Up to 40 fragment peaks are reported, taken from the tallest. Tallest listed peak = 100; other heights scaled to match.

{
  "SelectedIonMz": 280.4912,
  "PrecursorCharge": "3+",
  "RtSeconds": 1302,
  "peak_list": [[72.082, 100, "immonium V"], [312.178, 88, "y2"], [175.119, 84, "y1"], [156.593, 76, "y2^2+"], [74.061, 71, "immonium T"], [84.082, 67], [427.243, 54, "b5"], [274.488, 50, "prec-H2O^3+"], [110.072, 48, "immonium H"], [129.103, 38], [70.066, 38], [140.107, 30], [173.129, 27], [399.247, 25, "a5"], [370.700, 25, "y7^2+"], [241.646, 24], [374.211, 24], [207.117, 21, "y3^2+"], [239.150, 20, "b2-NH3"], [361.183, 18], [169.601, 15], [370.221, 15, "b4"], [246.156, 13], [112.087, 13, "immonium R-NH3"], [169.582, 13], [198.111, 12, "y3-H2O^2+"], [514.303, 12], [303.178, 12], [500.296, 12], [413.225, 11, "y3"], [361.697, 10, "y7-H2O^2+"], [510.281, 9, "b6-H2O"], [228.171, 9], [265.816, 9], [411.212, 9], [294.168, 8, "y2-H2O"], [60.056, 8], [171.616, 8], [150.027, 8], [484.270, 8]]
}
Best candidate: VRGGGTHR, 98%
Elemental formula: C33H58N16O10
Precursor mass error: -0.5 ppm
From protein: Large ribosomal subunit protein uL4 (RPL4, P36578)
Protein positions: 79-86
Species: Homo sapiens
Neutral mass: 838.452 Da
Residues the ladder does not order: R2-G4

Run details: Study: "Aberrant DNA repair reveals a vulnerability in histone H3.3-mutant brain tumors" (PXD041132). The biological source of the sample is Homo sapiens. Sample conditions: strain: U2OS; material: cells (histone gel bands from total extract). Proteins were proteolysed with trypsin. Mass spectrometer Q Exactive HF, fragmentation HCD.